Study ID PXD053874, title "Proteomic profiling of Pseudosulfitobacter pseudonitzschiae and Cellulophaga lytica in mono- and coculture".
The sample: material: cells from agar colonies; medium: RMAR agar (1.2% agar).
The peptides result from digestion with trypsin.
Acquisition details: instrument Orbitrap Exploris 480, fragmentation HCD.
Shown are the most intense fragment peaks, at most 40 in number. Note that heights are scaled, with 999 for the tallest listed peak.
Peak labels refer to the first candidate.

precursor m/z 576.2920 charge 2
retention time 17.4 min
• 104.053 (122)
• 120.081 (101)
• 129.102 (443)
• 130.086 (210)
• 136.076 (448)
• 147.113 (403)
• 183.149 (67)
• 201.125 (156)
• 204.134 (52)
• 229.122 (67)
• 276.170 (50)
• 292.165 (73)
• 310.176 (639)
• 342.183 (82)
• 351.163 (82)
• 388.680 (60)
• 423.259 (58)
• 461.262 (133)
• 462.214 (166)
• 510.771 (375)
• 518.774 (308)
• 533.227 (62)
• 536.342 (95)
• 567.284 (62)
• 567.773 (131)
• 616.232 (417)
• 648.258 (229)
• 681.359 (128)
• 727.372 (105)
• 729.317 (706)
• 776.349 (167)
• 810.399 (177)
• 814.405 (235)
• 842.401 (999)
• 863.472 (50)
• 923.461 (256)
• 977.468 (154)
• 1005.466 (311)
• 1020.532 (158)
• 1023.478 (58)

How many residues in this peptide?
The peptide has 9 residues.

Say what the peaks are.
y1-H2O 129.102
y1-NH3 130.086
Y immonium 136.076
y1 147.113
y2-H2O 292.165
y2 310.176
y3 423.259
y7++ 461.262
y8++ 518.774
y4 536.342
precursor-H2O++ 567.284
precursor-NH3++ 567.773
b5 616.232
b6 729.317
a7 814.405
b7 842.401
a8 977.468
b8 1005.466

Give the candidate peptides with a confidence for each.
DDRNDLIYK
Confidence: 0.99
Also possible: nothing close

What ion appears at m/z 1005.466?
For m/z 1005.466, the assignment is b8: the first 8 residues (DDRNDLIY), charge 1+.

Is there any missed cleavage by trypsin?
1 found, after R3.